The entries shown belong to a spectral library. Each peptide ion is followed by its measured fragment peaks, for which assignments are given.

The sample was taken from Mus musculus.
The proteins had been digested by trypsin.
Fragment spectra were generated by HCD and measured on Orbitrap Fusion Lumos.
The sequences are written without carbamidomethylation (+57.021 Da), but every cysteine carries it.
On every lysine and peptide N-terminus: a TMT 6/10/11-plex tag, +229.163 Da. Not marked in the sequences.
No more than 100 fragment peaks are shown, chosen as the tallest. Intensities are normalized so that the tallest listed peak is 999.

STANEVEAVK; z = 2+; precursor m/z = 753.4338
1388.3926,34
1350.7386,276
1349.7288,147
1348.7339,120
1347.7389,66
1333.7203,67
1332.7336,39
1276.6957,102
1275.8837,26
1258.6892,47
1189.6571,113 = y9
1137.7522,27
1130.5867,178 = b9
1088.6172,81 = y8
1031.5198,386 = b8
1017.5805,94 = y7
1003.5279,32 = a8
999.5585,32 = y7-H2O
960.5494,27
960.4823,471 = b7
943.4567,34 = b7-NH3
932.4892,62 = a7
903.5349,128 = y6
863.9417,27
831.4403,302 = b6
803.4474,85 = a6
797.8135,30
784.4767,31
774.4902,155 = y5
772.9324,26
744.9216,93 = precursor-NH3++
744.4293,94 = precursor-H2O++
735.7358,26
732.4179,31
732.3712,654 = b5
725.4523,84
722.9087,31
704.3770,245 = a5
689.4034,108
688.3470,30
675.4223,289 = y4
664.3517,30
657.4141,57 = y4-H2O
642.4128,123
638.2905,46
625.3876,43
604.3127,35
603.3292,273 = b4
593.3149,44
575.3367,74 = a4
546.3811,279 = y3
506.3114,54
503.2672,30
489.2865,181 = b3
475.3434,223 = y2
471.3126,222
461.2924,82 = a3
445.2619,32
443.3185,47
430.2868,28
421.1880,37
418.2494,226 = b2
400.2390,44 = b2-H2O
391.2649,34
390.2542,108 = a2
376.2754,576 = y1
374.2239,46
369.5019,28
368.3606,29
364.1255,89
359.2496,53 = y1-NH3
358.2285,220
346.2287,29
345.1964,34
336.1302,27
330.2335,47
330.1409,28
317.2020,278 = b1
315.1302,43 = ANE internal
300.1546,41 = VEA internal
289.2067,85 = a1
287.1913,71
248.1806,73
244.0928,37 = NE internal
230.1700,999 = cleaved tag
229.1185,33 = EV internal
224.1031,26
222.1436,28
221.1599,35
216.0972,70 = NE-CO internal
199.0709,29
188.1592,70
187.1073,38
186.1527,85
181.0969,25
178.3093,94
175.1561,35
175.1186,50
173.1493,72
158.0923,34
How sure: 0.99

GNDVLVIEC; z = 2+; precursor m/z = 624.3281
1090.5798,12
1061.5300,12
981.5252,19
979.2341,11
940.5654,52 = b7
926.5129,13
926.4454,11
902.4566,19
861.5299,13
853.4650,49
827.4817,484 = b6
825.4700,13
803.3438,31
799.4863,123 = a6
788.4142,17
748.4447,56
734.3227,19
728.4130,999 = b5
727.4258,18
724.4229,68
711.3860,13 = b5-NH3
700.4185,126 = a5
684.4214,13
661.4451,40
619.4014,29
618.3467,13
617.3825,19
615.3294,707 = b4
614.3461,11
602.3347,29
592.4099,15
587.3331,35 = a4
574.4095,14
562.2778,15
561.3588,83
559.3293,11
533.3626,12
530.3535,16
529.3533,15
522.8087,10
516.2612,598 = b3
506.3177,45
505.3182,12
502.3283,12
501.3225,11
489.2509,27
487.3074,12
475.3439,76
473.3283,93
460.2231,11
448.2758,53
444.2763,20
421.1736,14 = y3
418.2621,11
416.2697,14
401.2346,27 = b2
400.2759,16
376.2753,121
376.0824,11
375.2725,11
345.1972,13
343.2541,32
329.2379,19
322.1870,26
311.1240,14
308.1684,26
308.0906,45 = y2
301.2070,21
294.1715,19
290.0802,333 = y2-H2O
273.0543,12
272.0696,13
270.1077,12
248.1806,104
244.0747,39
243.1335,58 = IE internal
230.1700,201 = cleaved tag
229.1183,18
227.0484,11
215.1391,52 = IE-CO internal
213.1596,38 = VL internal
213.0869,17
212.1029,20
201.1232,17
199.0713,18
197.1281,14
188.1596,18
185.1648,32 = VL-CO internal
181.0606,71
179.0484,302 = y1
178.3081,67
175.1562,11
175.1189,32
167.0814,13
162.0219,58
159.0917,48
156.0768,17
136.0758,30
133.0431,33 = immonium C(cam)
120.0809,25
How sure: 0.99